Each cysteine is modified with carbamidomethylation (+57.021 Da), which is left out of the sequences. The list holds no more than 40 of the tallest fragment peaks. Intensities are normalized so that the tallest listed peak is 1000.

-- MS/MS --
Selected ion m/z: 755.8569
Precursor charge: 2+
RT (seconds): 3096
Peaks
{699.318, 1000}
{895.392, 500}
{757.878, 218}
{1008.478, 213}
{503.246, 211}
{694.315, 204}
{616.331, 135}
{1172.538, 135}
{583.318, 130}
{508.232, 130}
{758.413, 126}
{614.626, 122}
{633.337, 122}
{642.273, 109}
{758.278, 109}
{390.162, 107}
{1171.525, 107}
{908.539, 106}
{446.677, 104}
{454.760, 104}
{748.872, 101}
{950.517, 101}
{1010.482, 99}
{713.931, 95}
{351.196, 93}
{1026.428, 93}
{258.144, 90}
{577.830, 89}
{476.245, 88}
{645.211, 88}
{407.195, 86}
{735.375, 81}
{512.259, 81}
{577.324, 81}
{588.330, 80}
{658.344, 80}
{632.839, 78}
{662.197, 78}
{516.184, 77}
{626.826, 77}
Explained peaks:
  699.318 y11++
  895.392 y7
  1008.478 y8
  503.246 b4
  694.315 y5
  616.331 b5
  1172.538 y9 13C
  508.232 y4
  642.273 y10-NH3++
  390.162 y3-NH3
  1171.525 y9
  258.144 y2-H2O
  407.195 y3
Rank 1: LPEYLSNWTMEK
Reliability: very high
Alternatives: none in contention
Modified residues: none | Chemical formula: C69H103N15O21S | Mass error: -12.0 ppm | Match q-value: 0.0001 | Cleavage: one end was not made by the enzyme

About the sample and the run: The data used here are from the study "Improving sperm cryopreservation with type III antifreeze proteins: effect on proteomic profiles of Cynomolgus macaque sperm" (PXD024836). The sample: organism: Macaca fascicularis; material: sperm. The proteins underwent trypsin digestion. Analysis was carried out on timsTOF Pro.